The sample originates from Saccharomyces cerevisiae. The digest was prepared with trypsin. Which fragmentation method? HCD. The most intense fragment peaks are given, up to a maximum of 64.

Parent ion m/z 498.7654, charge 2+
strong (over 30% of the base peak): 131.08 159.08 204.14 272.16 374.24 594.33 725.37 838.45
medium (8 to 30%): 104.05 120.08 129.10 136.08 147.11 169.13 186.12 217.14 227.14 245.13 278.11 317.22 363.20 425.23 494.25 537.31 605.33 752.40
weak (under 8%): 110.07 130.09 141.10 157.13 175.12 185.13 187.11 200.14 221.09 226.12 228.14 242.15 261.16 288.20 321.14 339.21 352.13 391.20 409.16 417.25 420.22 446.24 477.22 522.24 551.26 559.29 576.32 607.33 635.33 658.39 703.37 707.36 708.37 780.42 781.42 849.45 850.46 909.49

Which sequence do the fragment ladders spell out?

Precursor m/z 498.7654, charge 2+, neutral mass 995.516 Da.

From a start of water plus a proton (19.018), the y ions read from the C-terminal end:
y1 147.11: +128.09 = K
y2 204.14: +57.03 = G
y3 317.22: +113.08 = L/I
y4 374.24: +57.02 = G
y5 537.31: +163.07 = Y
y6 594.33: +57.02 = G
y7 725.37: +131.04 = M
y8 838.45: +113.08 = L/I
y9 909.49: +71.04 = A
How far from the last y ion to MH+? 87.03 = S

b series read N-terminus first; origin at a proton (1.007):
b2 159.08: +158.07 = maybe A + S, or G + T; order not shown
b3 272.16: +113.08 = L/I

Match: SALMGYGLGK, calculated mass 995.511 Da. These steps cannot tell L from I.

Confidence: confident, 99%
Labelled peaks:
y1 +K 147.11
y2 +G 204.14
y3 +L 317.22
y4 +G 374.24
y5 +Y 537.31
y6 +G 594.33
y7 +M 725.37
y8 +L 838.45
y9 +A 909.49
b2 +SA 159.08
b3 +L 272.16
y1-H2O 129.10
y1-NH3 130.09
y2-H2O 186.12
y2-NH3 187.11
a2 131.08
int(AL-CO) 157.13
int(AL) 185.13
int(LM-CO) 217.14
int(GY) 221.09
int(GLG) 228.14
int(LM) 245.13
int(GYG) 278.11
int(MGY) 352.13
int(GYGL) 391.20
int(MGYG) 409.16
immonium M 104.05
immonium Y 136.08